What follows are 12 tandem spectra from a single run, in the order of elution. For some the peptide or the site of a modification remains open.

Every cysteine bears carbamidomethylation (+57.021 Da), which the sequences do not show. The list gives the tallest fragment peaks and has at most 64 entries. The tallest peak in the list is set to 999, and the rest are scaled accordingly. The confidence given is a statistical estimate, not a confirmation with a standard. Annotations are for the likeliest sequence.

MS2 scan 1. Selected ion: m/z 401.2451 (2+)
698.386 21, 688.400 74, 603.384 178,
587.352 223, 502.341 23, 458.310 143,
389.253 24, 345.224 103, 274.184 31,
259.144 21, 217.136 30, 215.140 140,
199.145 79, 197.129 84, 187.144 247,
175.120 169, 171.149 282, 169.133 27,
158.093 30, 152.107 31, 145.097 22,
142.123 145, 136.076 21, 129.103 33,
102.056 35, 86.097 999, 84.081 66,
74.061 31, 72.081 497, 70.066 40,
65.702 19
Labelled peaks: 175.120 is y(1)+ +R, 345.224 is y(3)+ +GI, 458.310 is y(4)+ +L, 587.352 is y(5)+ +E, 688.400 is y(6)+ +T, 215.140 is b(2)+ +LT, 158.093 is y(1)-NH3+, 197.129 is b(2)-H2O+, 187.144 is a(2)+, 74.061 is imm. T, 86.097 is imm. L/I, 102.056 is imm. E
Top hit: LTELGIR (0.90)
PTMs: none
Calculated monoisotopic mass: 800.4756 Da
Share of listed intensity explained: 59%
Precursor neutral mass: 800.476 Da
Order taken from the database: G5-I6

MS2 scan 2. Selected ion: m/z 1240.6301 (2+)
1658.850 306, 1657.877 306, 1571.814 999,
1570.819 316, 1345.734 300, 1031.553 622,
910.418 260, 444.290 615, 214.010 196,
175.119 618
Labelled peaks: 175.119 is y(1)+ +R, 444.290 is y(4)+ +AVV, 1031.553 is y(9)+, 1570.819 is y(14)+, 1657.877 is y(15)+ +S, 910.418 is b(9)+
Top hit: VTATPSEHSPEGKQPVEFDAVVR (0.60); else something unlisted (0.40)
Precursor neutral mass: 2479.246 Da

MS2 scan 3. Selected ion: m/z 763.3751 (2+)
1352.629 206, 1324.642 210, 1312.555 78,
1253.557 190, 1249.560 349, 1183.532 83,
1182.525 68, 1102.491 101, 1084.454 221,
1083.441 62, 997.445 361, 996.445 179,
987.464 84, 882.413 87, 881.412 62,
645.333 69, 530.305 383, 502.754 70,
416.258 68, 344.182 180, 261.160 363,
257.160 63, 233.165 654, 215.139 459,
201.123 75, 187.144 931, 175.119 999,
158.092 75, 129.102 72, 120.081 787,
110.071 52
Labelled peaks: 175.119 is y(1)+ +R, 416.258 is y(4)+ +AAV, 530.305 is y(5)+ +N, 645.333 is y(6)+ +D, 261.160 is b(2)+ +FI, 881.412 is b(7)+, 996.445 is b(8)+ +D, 158.092 is y(1)-NH3+, 257.160 is y(2)-NH3+, 233.165 is a(2)+, 120.081 is imm. F
Top hit: FIFDSRDDNAAVR (0.90)
PTMs: none
Calculated monoisotopic mass: 1524.7321 Da
Share of listed intensity explained: 48%
Precursor neutral mass: 1524.736 Da
Order taken from the database: F1-I2, F3-D7, A10-V12

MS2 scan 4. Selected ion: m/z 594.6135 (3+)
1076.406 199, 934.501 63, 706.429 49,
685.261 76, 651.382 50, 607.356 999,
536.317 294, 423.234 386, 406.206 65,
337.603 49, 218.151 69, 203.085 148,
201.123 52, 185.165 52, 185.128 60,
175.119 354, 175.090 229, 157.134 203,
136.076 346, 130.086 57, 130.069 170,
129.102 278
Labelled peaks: 175.119 is y(1)+ +R, 423.234 is y(3)+ +FT, 536.317 is y(4)+ +I, 607.356 is y(5)+ +A, 706.429 is y(6)+ +V, 934.501 is y(9)+ +GNG, 203.085 is b(2)+ +MA, 685.261 is b(6)+, 1076.406 is b(10)+, 406.206 is y(3)-NH3+, 175.090 is a(2)+, 157.134 is internal-AI-CO, 185.128 is internal-AI, 136.076 is imm. Y
Top hit: MASEHEYGNGVAIFTR (0.99)
PTMs: none
Calculated monoisotopic mass: 1780.8203 Da
Share of listed intensity explained: 82%
Precursor neutral mass: 1780.819 Da
Order taken from the database: M1-A2, S3-E6, G8-G10, F14-T15

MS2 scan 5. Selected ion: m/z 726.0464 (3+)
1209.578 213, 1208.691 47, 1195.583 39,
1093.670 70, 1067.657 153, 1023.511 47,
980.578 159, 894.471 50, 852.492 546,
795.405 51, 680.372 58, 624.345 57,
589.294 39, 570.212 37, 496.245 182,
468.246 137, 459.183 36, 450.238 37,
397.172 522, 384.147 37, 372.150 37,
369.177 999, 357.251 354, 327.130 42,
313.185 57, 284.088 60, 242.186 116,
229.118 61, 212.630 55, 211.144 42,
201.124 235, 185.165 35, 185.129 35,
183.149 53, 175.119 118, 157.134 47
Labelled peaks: 357.251 is y(3)+ +PLK, 852.492 is y(8)+, 980.578 is y(9)+ +K, 1093.670 is y(10)+ +I, 1208.691 is y(11)+ +D, 284.088 is b(3)+ +[-17.0265]-QGD, 397.172 is b(4)+ +I, 496.245 is b(5)+ +V, 242.186 is y(2)-H2O+, 369.177 is a(4)+, 468.246 is a(5)+
Top hit: [-17.0265]-QGDIVESGAGADIKPGNNLPLK (0.90)
PTMs: cyclisation to pyroglutamate on the N-terminus
Calculated monoisotopic mass: 2175.1172 Da
Share of listed intensity explained: 66%
Precursor neutral mass: 2175.117 Da
Order taken from the database: Q1-D3, E6-A11, P15-L19, P20-K22

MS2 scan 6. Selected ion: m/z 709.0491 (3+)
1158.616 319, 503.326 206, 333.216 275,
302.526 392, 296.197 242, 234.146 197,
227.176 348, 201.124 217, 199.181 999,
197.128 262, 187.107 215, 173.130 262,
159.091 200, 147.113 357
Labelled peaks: 147.113 is y(1)+ +K, 234.146 is y(2)+ +S, 333.216 is y(3)+ +V, 227.176 is b(2)+ +IL, 296.197 is b(3)-H2O+, 199.181 is a(2)+, 173.130 is internal-LS-CO, 187.107 is internal-SV, 201.124 is internal-LS
Top hit: ILSVAMHLAQDGQDVTIVSK (0.60); else something unlisted (0.40)
Precursor neutral mass: 2124.125 Da

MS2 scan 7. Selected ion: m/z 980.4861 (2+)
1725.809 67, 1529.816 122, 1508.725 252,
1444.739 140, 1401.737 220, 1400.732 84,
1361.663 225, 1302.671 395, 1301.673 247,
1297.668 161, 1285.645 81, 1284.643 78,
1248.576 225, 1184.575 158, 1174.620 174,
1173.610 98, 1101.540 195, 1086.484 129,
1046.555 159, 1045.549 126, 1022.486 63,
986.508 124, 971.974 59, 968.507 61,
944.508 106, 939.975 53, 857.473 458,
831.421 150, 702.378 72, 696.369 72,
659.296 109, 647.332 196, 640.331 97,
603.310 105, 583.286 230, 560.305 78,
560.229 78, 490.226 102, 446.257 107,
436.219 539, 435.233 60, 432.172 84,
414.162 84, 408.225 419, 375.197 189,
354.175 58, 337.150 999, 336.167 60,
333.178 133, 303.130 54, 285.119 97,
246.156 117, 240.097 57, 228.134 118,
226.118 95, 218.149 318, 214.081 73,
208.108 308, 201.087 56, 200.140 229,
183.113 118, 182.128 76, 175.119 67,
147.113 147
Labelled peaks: 175.119 is y(1)+ +R, 246.156 is y(2)+ +A, 375.197 is y(3)+ +E, 490.226 is y(4)+ +D, 603.310 is y(5)+ +L, 702.378 is y(6)+ +V, 831.421 is y(7)+ +E, 944.508 is y(8)+ +I, 1045.549 is y(9)+ +T, 1173.610 is y(10)+ +Q, 1301.673 is y(11)+ +Q, 1400.732 is y(12)+ +V, 303.130 is b(4)+, 432.172 is b(5)+ +E, 560.229 is b(6)+ +Q, 659.296 is b(7)+ +V, 1284.643 is y(11)-NH3+, 214.081 is b(3)-H2O+, 285.119 is b(4)-H2O+, 414.162 is b(5)-H2O+, 971.974 is prec-NH3++, 1046.555 is y(9)+ iso1, 1285.645 is y(11)-NH3+ iso1, 1302.671 is y(11)+ iso1
Top hit: SGSAEQVQQTIEVLDEAR (0.99)
PTMs: none
Calculated monoisotopic mass: 1958.9545 Da
Share of listed intensity explained: 28%
Precursor neutral mass: 1958.958 Da
Order taken from the database: S1-A4

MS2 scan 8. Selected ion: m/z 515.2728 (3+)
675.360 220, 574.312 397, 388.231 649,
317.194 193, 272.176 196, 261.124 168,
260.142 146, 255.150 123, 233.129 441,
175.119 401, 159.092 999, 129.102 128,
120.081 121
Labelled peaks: 175.119 is y(1)+ +R, 317.194 is y(3)+ +AA, 388.231 is y(4)+ +A, 574.312 is y(5)+ +W, 675.360 is y(6)+ +T, 272.176 is a(2)+, 159.092 is imm. W
Top hit: WILDNGGLTWAAAR (0.90)
PTMs: none
Calculated monoisotopic mass: 1542.7943 Da
Share of listed intensity explained: 73%
Precursor neutral mass: 1542.797 Da
Order taken from the database: W1-L8

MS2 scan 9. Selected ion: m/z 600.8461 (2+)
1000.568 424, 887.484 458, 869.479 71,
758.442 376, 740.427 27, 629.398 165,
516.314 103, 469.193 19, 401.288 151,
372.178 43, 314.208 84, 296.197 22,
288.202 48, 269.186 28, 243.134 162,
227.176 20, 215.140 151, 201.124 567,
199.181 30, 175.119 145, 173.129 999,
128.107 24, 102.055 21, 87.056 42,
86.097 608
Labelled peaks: 175.119 is y(1)+ +R, 288.202 is y(2)+ +L, 401.288 is y(3)+ +L, 516.314 is y(4)+ +D, 629.398 is y(5)+ +L, 758.442 is y(6)+ +E, 887.484 is y(7)+ +E, 1000.568 is y(8)+ +L, 201.124 is b(2)+ +SL, 314.208 is b(3)+ +L, 740.427 is y(6)-H2O+, 869.479 is y(7)-H2O+, 296.197 is b(3)-H2O+, 173.129 is a(2)+, 199.181 is internal-LL-CO, 215.140 is internal-LE-CO, 227.176 is internal-LL, 243.134 is internal-LE, 372.178 is internal-LEE, 86.097 is imm. L/I, 102.055 is imm. E
Top hit: SLLEELDLLR (0.99)
PTMs: none
Calculated monoisotopic mass: 1199.6762 Da
Share of listed intensity explained: 98%
Precursor neutral mass: 1199.678 Da
Order taken from the database: S1-L2

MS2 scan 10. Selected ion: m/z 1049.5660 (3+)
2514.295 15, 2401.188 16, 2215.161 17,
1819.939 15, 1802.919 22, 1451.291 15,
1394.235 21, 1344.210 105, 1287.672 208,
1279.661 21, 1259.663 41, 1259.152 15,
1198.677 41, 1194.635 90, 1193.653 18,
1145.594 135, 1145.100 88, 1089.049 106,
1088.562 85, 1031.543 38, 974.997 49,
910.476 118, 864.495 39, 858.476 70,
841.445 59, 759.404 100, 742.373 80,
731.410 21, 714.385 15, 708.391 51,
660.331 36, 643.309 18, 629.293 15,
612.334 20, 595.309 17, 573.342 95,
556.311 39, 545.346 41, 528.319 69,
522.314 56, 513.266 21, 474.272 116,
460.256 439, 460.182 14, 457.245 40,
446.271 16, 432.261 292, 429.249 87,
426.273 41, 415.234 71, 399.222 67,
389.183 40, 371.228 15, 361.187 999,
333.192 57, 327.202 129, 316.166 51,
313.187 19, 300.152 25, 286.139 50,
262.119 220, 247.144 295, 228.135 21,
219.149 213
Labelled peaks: 522.314 is y(4)+, 708.391 is y(5)+ +W, 864.495 is y(6)+ +R, 1193.653 is y(9)+ +VTE, 1819.939 is y(15)+, 910.476 is y(15)++, 974.997 is y(16)++ +E, 1031.543 is y(17)++ +L, 1088.562 is y(18)++ +N, 1145.100 is y(19)++ +L, 1194.635 is y(20)++ +V, 1259.152 is y(21)++ +E, 1287.672 is y(22)++ +G, 1344.210 is y(23)++ +I, 247.144 is b(2)+ +VF, 361.187 is b(3)+ +N, 460.256 is b(4)+ +V, 573.342 is b(5)+ +I, 759.404 is b(7)+ +GE, 858.476 is b(8)+ +V, 1198.677 is b(11)+ +LNL, 1802.919 is y(15)-NH3+, 556.311 is b(5)-NH3+, 742.373 is b(7)-NH3+, 841.445 is b(8)-NH3+, 219.149 is a(2)+, 333.192 is a(3)+, 432.261 is a(4)+, 545.346 is a(5)+, 731.410 is a(7)+, 228.135 is internal-LN, 262.119 is internal-FN, 286.139 is internal-GEV, 327.202 is internal-NVI, 399.222 is internal-VIGE, 474.272 is internal-FNVI, 1145.594 is y(19)++ iso1, 1259.663 is y(21)++ iso1
Top hit: VFNVIGEVLNLEPGETIEVTERWPIHR (0.90)
PTMs: none
Calculated monoisotopic mass: 3145.6560 Da
Share of listed intensity explained: 85%
Precursor neutral mass: 3145.676 Da
Order taken from the database: V1-F2, P13-E18, V19-E21, P24-R27

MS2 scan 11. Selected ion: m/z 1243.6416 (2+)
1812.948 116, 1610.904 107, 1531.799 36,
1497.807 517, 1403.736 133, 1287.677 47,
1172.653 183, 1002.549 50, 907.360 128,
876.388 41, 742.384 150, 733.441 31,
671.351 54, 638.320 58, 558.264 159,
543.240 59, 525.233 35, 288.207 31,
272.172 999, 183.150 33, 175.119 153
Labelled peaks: 175.119 is y(1)+ +R, 272.172 is y(2)+ +P, 558.264 is y(5)+ +GND, 671.351 is y(6)+ +I, 742.384 is y(7)+ +A, 1002.549 is y(9)+ +FI, 1172.653 is y(11)+ +GL, 1287.677 is y(12)+ +D, 1497.807 is y(14)+ +PL, 1610.904 is y(15)+ +L, 1812.948 is y(17)+ +SD, 876.388 is b(9)+, 543.240 is b(6)-H2O+
Top hit: STVDGTLSDLPLDGLFIAIGNDPR (0.90)
PTMs: none
Calculated monoisotopic mass: 2485.2700 Da
Share of listed intensity explained: 84%
Precursor neutral mass: 2485.269 Da
Order taken from the database: S1-L7, S8-D9, P11-L12, G14-L15, F16-I17, G20-D22

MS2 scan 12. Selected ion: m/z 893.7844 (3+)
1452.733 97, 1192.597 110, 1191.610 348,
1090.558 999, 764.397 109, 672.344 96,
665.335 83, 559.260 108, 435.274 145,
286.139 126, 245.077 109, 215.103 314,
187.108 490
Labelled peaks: 435.274 is y(3)+ +LFR, 665.335 is y(5)+ +DD, 764.397 is y(6)+ +V, 1090.558 is y(9)+ +PTQ, 1191.610 is y(10)+ +T, 215.103 is b(2)+ +DV, 286.139 is b(3)+ +A, 559.260 is b(5)+ +CL, 672.344 is b(6)+ +L, 187.108 is a(2)+, 245.077 is internal-DE
Top hit: DVACLLIDEAQFLTPTQVDDLFR (0.90)
PTMs: only the fixed ones
Calculated monoisotopic mass: 2678.3262 Da
Share of listed intensity explained: 93%
Precursor neutral mass: 2678.331 Da
Order taken from the database: D1-V2, C4-L5, I7-L13, P15-Q17, L21-R23

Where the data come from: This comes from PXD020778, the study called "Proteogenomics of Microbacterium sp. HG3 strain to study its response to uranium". Species sampled: Microbacterium sp. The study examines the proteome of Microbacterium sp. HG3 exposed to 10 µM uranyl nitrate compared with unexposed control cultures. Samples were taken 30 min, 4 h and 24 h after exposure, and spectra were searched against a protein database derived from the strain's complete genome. The sample: strain: HG3. The enzyme used for digestion was trypsin. Run on Q Exactive HF.